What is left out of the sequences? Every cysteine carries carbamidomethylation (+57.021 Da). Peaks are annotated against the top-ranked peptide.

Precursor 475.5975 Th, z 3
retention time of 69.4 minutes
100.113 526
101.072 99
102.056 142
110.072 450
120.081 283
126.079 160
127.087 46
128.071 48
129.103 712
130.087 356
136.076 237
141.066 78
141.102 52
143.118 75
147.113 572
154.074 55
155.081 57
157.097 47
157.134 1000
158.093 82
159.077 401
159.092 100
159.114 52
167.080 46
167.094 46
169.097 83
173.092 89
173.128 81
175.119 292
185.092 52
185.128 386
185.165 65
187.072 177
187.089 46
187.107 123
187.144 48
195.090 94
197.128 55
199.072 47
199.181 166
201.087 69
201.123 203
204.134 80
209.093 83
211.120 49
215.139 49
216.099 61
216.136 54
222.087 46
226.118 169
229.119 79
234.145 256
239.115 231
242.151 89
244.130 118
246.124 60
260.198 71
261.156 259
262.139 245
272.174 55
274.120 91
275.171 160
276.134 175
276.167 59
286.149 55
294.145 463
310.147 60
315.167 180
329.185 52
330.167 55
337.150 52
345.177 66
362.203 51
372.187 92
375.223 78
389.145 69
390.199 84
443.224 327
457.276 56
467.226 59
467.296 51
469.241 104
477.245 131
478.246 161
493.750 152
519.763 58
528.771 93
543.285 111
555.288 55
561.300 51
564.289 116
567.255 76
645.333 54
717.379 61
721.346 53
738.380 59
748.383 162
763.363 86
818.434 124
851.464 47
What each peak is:
147.113,y1+ +K
261.156,y2+ +N
390.199,y3+ +E
717.379,y6+ +DLV
818.434,y7+ +T
478.246,y8++ +H
528.771,y9++ +T
564.289,y10++ +A
185.128,b2+ +AL
129.103,y1-H2O+
130.087,y1-NH3+
244.130,y2-NH3+
372.187,y3-H2O+
187.089,y3-NH3++
469.241,y8-H2O++
519.763,y9-H2O++
555.288,y10-H2O++
157.134,a2+
330.167,internal-TDL
467.226,internal-HTDL
102.056,imm. E
110.072,imm. H
Proposed sequence: ALIATHTDLVENK
Posterior probability: 0.99
PTMs: none
Calculated mass: 1423.7671 Da
Mass error: +2.5 ppm
Share of listed intensity explained: 37%
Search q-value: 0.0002
Protein: Thioredoxin domain-containing protein (txdc-15, Q18810)
Location: 199-211
Species: Caenorhabditis elegans
Measured neutral mass: 1423.771 Da

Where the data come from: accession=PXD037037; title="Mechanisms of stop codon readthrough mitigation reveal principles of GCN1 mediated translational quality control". The study's record names Caenorhabditis elegans and Homo sapiens. The protein sample was treated with trypsin for digestion. MS2 spectra: HCD, acquired on Q Exactive HF.